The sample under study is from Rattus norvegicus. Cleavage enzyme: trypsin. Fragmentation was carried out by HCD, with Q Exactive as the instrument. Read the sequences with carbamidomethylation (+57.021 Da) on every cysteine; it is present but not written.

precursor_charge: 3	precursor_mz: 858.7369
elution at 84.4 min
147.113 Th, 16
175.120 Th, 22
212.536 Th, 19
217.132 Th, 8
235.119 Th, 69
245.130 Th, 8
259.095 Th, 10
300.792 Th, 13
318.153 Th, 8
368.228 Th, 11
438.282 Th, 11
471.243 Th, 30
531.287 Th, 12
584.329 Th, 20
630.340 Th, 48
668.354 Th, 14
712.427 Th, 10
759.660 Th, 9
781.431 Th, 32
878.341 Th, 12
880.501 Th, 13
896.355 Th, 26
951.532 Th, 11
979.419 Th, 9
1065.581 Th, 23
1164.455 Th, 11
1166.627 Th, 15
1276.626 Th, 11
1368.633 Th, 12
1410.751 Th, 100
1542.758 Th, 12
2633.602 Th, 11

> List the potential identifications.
{"HPEM(ox)ADQAHMPFTNAVIHEVQR": "98%"}

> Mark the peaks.
y1 (175.120); int(PF-CO) (217.132); b2 (235.119); int(PF) (245.130); y4 (531.287); y5 (668.354); y6 (781.431); b8-H2O (878.341); y7 (880.501); b8 (896.355); y8 (951.532); y9 (1065.581); b10 (1164.455); y10 (1166.627); y12 (1410.751)

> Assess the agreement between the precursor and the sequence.
The error is -0.6 ppm, given a calculated m/z of 858.7374.

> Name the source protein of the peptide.
Cytochrome P450 2D3 (Cyp2d3, P12938), residues 347 to 368.

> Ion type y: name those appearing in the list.
y1, y4, y5, y6, y7, y8, y9, y10 and y12.

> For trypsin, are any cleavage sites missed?
Missed sites: 0.